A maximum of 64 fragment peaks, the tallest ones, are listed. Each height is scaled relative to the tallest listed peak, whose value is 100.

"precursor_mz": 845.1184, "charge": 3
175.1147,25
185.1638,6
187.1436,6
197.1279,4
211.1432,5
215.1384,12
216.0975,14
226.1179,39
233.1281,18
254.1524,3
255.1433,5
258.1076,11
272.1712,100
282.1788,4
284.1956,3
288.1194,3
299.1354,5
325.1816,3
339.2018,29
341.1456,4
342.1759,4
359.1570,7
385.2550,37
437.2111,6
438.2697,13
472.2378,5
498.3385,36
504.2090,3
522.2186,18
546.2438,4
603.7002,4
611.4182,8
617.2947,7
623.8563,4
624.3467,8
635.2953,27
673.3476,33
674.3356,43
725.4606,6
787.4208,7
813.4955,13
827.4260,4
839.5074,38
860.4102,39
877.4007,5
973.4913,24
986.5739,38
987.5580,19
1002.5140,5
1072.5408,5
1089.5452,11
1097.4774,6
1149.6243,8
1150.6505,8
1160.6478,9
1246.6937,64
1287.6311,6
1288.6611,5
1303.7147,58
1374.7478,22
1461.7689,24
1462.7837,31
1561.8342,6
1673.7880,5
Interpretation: ITGEAYPQIVSAGPYFNNLLIPR
Confidence in the match: secure
Other candidates: nothing close
PTMs: none
Chemical formula: C118H181N29O33
Calculated mass: 2532.3377 Da
Mass error: -1.7 ppm
Backbone bonds with an ion: 17 of 22
Protein match: Rhamnogalacturonase A/B/Epimerase-like pectate lyase domain-containing protein (SMACR_09312, A0A8S8ZPE3)
Identified fragments: y2+ = 272.1712, y10+ = 1246.6937, y11+ = 1303.7147, b8+ = 860.4102, internal PQ = 226.1179, y7+ = 839.5074, y8+ = 986.5739, y3+ = 385.2550, y4+ = 498.3385, y13+ isotope = 1462.7837, internal PQI = 339.2018, b6+ = 635.2953, b9+ = 973.4913, y13+ = 1461.7689, y12+ = 1374.7478, internal SAG = 216.0975, internal PQIV = 438.2697, b2+ = 215.1384, internal GEA = 258.1076, y9+ = 1149.6243, y5+ = 611.4182, internal TGEA = 359.1570, b6-H2O+ = 617.2947, a2+ = 187.1436, y6+ = 725.4606, internal IP = 211.1432, b5+ = 472.2378, y2-NH3+ = 255.1433, y10++ = 623.8563, internal NNL = 342.1759, b2-H2O+ = 197.1279, internal TGE = 288.1194, b3-H2O+ = 254.1524

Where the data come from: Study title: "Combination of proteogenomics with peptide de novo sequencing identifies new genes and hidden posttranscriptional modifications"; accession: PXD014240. Sample: Sordaria macrospora. Experimental condition: strain: R19027 (wild type); genotype: wild type; genome: PRJNA391581; material: mycelium; time: 7 days; medium: BMM liquid medium; method: trypsin digestion, pH 8. Proteolysis: trypsin.